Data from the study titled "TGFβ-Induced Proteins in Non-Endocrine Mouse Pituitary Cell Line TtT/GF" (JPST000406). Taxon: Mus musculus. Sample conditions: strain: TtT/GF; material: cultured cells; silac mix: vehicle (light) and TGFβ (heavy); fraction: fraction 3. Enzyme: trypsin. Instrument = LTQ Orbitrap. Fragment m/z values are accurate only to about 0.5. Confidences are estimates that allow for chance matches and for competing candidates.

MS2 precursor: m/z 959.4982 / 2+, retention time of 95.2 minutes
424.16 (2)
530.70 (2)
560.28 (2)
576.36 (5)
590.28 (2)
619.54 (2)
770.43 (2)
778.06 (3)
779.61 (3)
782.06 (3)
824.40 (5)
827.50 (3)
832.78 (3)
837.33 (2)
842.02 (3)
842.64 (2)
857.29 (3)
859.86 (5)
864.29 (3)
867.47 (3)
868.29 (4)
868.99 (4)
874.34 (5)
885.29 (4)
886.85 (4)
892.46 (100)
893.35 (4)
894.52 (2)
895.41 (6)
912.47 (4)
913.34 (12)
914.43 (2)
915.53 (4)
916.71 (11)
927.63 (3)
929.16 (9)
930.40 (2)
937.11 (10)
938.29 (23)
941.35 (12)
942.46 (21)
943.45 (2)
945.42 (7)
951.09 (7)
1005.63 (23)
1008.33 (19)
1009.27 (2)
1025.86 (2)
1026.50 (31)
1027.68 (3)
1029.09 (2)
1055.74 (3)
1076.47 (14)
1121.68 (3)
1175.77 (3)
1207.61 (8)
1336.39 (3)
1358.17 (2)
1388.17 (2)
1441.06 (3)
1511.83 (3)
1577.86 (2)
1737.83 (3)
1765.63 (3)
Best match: LASFYEMAIPELESAIK(+6.02) (0.99)
PTMs: a heavy SILAC label on K17 | Formula: C82[13C]6H138N18O27S | Mass error: -4.3 ppm | Bonds covered: 6 of 16 | From protein: Activating signal cointegrator 1 complex subunit 2 (Ascc2, Q91WR3) | Observed mass: 1916.982 Da
Labelled peaks: 424.16 [y4] | 824.40 [b7-H2O] | 867.47 [y15++] | 892.46 [y8] | 893.35 [y8 13C] | 895.41 [b8-H2O] | 913.34 [b8] | 914.43 [b8 13C] | 1005.63 [y9] | 1008.33 [b9-H2O] | 1009.27 [b9-H2O 13C] | 1026.50 [b9] | 1027.68 [b9 13C] | 1076.47 [y10] | 1207.61 [y11] | 1737.83 [a16]